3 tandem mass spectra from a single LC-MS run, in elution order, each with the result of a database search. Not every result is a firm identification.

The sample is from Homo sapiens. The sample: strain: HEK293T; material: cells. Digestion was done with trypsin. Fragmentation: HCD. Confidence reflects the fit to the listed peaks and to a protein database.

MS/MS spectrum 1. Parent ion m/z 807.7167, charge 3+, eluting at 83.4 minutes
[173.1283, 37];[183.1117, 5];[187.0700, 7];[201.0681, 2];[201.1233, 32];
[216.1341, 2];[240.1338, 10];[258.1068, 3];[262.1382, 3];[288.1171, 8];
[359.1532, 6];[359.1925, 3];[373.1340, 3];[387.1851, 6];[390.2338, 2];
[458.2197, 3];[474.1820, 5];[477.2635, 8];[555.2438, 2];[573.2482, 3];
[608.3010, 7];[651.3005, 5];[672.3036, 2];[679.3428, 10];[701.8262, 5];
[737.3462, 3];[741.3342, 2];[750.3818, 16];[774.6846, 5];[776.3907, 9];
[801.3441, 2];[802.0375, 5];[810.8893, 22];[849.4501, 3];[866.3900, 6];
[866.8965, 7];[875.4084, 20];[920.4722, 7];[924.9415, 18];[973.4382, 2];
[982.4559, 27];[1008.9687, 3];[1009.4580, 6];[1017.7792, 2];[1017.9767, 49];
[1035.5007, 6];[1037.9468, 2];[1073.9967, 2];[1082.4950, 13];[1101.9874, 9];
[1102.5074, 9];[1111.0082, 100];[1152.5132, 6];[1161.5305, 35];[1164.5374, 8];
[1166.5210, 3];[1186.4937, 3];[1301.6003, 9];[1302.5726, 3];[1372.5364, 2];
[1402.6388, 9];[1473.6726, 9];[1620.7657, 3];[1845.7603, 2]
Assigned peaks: 173.1283: a2; 183.1117: b2-H2O; 187.0700: GE internal; 201.1233: b2; 216.1341: SK internal; 240.1338: b3-H2O; 258.1068: GEA internal; 262.1382: y2; 288.1171: TGE internal; 359.1532: TGEA internal; 359.1925: a4; 373.1340: GEAD internal; 387.1851: b4; 390.2338: y3; 458.2197: b5; 477.2635: y4; 555.2438: b6-H2O; 573.2482: b6; 608.3010: y5; 651.3005: y12++; 672.3036: b7; 679.3428: y6; 701.8262: y13++; 737.3462: y14++; 750.3818: y7; 774.6846: y22+++; 801.3441: b8; 802.0375: p-NH3+++; 810.8893: y15++; 849.4501: y8; 866.3900: y16-H2O++; 866.8965: y16-NH3++; 875.4084: y16++; 920.4722: y9; 924.9415: y17++; 973.4382: y18-H2O++; 982.4559: y18++; 1008.9687: y19-H2O++; 1009.4580: y19-NH3++; 1017.9767: y19++; 1035.5007: y10; 1073.9967: y20-NH3++; 1082.4950: y20++; 1101.9874: y21-H2O++; 1102.5074: b11-H2O; 1111.0082: y21++; 1152.5132: y22-H2O++; 1161.5305: y22++; 1164.5374: y11; 1301.6003: y12; 1402.6388: y13; 1473.6726: y14; 1620.7657: y15
Peptide matches:
- VTGEADVEFATHEDAVAAMSKDK (confidence 0.98)

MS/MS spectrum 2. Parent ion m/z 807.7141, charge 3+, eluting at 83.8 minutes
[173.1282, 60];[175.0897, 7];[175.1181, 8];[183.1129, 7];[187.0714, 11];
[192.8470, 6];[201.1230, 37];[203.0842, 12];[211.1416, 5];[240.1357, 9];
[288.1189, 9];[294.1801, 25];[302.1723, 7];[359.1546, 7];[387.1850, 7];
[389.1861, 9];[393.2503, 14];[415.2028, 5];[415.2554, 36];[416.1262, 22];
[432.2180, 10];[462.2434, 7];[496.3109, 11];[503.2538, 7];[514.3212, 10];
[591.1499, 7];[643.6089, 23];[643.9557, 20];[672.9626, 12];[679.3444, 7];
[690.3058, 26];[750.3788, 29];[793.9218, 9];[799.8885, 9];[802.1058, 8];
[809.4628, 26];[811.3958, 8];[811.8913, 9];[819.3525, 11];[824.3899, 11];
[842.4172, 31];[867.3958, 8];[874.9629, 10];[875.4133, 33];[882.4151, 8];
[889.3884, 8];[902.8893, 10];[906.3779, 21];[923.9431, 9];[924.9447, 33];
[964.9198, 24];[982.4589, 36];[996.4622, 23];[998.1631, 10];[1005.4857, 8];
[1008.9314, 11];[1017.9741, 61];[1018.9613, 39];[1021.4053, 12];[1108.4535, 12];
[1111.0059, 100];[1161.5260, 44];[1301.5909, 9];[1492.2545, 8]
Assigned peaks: 173.1282: a2; 175.0897: AM-CO internal; 183.1129: b2-H2O; 187.0714: GE internal; 201.1230: b2; 203.0842: AM internal; 240.1357: b3-H2O; 288.1189: TGE internal; 359.1546: TGEA internal; 387.1850: b4; 679.3444: y6; 750.3788: y7; 875.4133: y16++; 924.9447: y17++; 982.4589: y18++; 1017.9741: y19++; 1111.0059: y21++; 1161.5260: y22++; 1301.5909: y12
Peptide matches:
- VTGEADVEFATHEDAVAAMSKDK (confidence 0.65)
- VTGEADVEFATHEDAVAAM(+15.99)AKDK (confidence 0.25)
More than one sequence is compatible with the scan.

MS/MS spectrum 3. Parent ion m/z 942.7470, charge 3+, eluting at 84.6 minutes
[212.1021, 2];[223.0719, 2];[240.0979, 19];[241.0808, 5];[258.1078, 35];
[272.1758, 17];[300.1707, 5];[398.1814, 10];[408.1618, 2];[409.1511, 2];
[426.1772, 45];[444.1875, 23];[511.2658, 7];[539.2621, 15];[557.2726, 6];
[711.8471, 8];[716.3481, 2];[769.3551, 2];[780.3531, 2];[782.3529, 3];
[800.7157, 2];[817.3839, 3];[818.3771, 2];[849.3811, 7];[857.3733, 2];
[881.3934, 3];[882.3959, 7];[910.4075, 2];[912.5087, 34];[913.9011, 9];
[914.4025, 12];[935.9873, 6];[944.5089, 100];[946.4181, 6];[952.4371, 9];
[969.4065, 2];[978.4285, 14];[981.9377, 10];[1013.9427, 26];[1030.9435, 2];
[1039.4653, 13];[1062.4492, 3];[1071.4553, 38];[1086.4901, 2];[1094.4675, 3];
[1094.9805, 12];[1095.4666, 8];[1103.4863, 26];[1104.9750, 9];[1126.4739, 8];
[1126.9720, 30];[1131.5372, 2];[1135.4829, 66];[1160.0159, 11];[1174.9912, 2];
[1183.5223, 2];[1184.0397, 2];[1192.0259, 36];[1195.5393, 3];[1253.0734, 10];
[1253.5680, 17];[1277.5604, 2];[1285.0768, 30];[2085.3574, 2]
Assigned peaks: 240.0979: b2-H2O; 241.0808: b2-NH3; 258.1078: b2; 272.1758: WI-CO internal; 300.1707: WI internal; 426.1772: b3-H2O; 444.1875: b3; 539.2621: b4-H2O; 557.2726: b4; 711.8471: y13++; 716.3481: y6-CH4SO; 769.3551: y14++; 780.3531: y6; 782.3529: b6-H2O; 817.3839: y15-CH4SO++; 849.3811: y15++; 881.3934: y7; 913.9011: y16++; 914.4025: y16++ 13C; 946.4181: y17-CH4SO++; 952.4371: y8; 969.4065: y17-H2O++; 978.4285: y17++; 981.9377: y18-CH4SO++; 1013.9427: y18++; 1062.4492: y19-H2O++; 1071.4553: y19++; 1095.4666: b19-NH3++; 1103.4863: y20-CH4SO++; 1126.4739: y20-H2O++; 1126.9720: y20-NH3++; 1135.4829: y20++; 1183.5223: y21-NH3++; 1192.0259: y21++; 1195.5393: y11; 1253.0734: y22-CH4SO++; 1253.5680: y22-CH4SO++ 13C; 1285.0768: y22++
Peptide matches:
- EQWIQDAEEC(+57.02)DRAGSVATC(+57.02)QAVM(+15.99)R (confidence 0.98)